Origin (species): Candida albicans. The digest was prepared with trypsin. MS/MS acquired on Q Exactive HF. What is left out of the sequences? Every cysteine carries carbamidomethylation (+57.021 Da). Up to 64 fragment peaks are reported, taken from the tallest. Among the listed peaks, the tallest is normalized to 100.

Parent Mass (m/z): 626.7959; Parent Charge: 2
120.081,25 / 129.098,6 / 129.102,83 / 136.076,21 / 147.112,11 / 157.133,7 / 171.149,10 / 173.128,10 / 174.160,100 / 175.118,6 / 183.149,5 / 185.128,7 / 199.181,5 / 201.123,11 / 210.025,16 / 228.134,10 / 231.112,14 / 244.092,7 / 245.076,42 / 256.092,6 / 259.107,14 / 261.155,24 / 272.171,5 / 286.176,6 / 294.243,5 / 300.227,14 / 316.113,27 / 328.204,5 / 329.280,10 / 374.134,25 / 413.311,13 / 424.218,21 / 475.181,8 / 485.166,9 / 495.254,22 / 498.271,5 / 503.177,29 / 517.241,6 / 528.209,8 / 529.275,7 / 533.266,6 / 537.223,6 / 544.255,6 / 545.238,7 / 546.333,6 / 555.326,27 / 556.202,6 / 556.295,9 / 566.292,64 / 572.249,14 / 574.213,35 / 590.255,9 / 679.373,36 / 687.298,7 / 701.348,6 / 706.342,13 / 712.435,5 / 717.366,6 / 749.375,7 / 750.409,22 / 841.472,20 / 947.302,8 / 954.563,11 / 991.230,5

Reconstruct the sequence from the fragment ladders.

With a charge of 2+, the precursor at m/z 626.7959 amounts to 1251.577 Da as a neutral molecule.

y fragments, read from the C-terminus, starting with one water and one proton (19.018):
y1 147.112: +128.094 = K
y2 261.155: +114.043 = N
y3 424.218: +163.063 = Y
y4 495.254: +71.036 = A
y5 566.292: +71.038 = A
y6 679.373: +113.081 = L/I
y7 750.409: +71.036 = A
What remains between the final y ion and the whole peptide (MH+)? 502.18 = a gap (residues unknown)

b ions read from the N-terminal end; the starting point is a proton (1.007):
b2 259.107: +258.100 = tentatively E + E
b3 374.134: +115.027 = D
b4 503.177: +129.043 = E
b5 574.213: +71.036 = A
b6 687.298: +113.085 = L/I

These steps get as far as (258.100 Da)DEALAAYNK, leaving the gaps open. I and L are not distinguished.

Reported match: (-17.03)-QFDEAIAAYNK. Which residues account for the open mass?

The gap of 258.100 is (-17.03)-QF, calculated 258.100.
Its calculated mass is 1251.577 Da, and the precursor gives 1251.577.

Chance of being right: 99%
Annotation:
* 129.102 = y1-18
* 566.292 = y5
* 679.373 = y6
* 574.213 = b5
* 503.177 = b4
* 316.113 = internal DEA
* 120.081 = imm(F)
* 374.134 = b3
* 261.155 = y2
* 495.254 = y4
* 750.409 = y7
* 136.076 = imm(Y)
* 424.218 = y3
* 259.107 = b2
* 231.112 = a2
* 147.112 = y1
* 485.166 = b4-18
* 475.181 = a4
* 687.298 = b6
* 556.202 = b5-18